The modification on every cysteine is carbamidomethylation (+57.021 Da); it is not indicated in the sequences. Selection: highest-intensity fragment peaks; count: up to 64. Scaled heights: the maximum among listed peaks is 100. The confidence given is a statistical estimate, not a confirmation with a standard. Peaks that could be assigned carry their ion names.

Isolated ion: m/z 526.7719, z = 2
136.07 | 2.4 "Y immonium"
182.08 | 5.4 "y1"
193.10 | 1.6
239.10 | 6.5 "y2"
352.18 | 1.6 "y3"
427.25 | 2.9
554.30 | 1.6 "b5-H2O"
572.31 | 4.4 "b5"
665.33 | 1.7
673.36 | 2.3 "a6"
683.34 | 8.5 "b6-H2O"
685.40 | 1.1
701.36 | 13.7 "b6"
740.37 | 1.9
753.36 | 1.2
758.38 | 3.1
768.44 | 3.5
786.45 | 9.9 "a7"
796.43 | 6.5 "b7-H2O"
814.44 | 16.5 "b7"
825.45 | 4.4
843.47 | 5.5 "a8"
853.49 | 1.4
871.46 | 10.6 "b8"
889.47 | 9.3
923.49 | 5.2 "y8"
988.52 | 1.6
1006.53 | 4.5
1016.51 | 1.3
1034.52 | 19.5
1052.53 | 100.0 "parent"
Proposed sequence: EGRTKELGY - 0.98
Modified residues: none | Formula: C45H73N13O16 | Calculated monoisotopic mass: 1051.5298 Da | Explained intensity: 77% | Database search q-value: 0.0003 | Precursor neutral mass: 1051.529 Da

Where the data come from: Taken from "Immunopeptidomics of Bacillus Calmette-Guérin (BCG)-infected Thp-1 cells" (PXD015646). Conditions of this sample: organism: Homo sapiens infected with Mycobacterium bovis BCG; strain: THP-1; material: macrophage-like cells (PMA-differentiated); treatment: infection with BCG-GFP; extract: HLA class I-bound peptides (W6/32 immunoprecipitation); fraction: pooled odd HPLC fractions. Take into account that no protease digestion was applied to these peptides. Data acquired on Orbitrap Fusion Lumos.